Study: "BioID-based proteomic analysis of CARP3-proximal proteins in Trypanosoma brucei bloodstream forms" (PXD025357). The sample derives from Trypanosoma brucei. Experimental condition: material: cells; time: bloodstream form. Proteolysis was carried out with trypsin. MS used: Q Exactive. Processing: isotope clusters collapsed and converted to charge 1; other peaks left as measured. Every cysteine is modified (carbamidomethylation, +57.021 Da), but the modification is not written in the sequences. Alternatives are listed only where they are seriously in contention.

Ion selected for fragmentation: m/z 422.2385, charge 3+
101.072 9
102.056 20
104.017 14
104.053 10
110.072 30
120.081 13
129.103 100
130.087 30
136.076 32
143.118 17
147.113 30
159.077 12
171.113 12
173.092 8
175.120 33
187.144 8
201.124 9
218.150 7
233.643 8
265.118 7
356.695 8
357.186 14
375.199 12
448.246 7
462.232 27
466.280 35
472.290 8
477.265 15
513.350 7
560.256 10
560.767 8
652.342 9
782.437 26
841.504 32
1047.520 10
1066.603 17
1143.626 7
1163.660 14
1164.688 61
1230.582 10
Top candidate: TPLSGQSKPPPR
Estimated confidence: strong
Runners-up: none found
Molecular formula: C55H93N17O17
Calculated mass: 1263.6935 Da
Bond coverage: 5 of 11
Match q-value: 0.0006
Protein: Protein kinase, putative (Tb11.46.0003, Q386V5)
Protein positions: 185-196
Observed mass: 1263.694 Da
Residues whose order the peaks leave open: S4-K8
Peak annotations: 101.07 imm. Q, 171.11 a(2), 175.12 y(1), 233.64 y(4)(2+), 466.28 y(4), 477.27 y(9)(2+), 1066.60 y(10), 1163.66 y(11)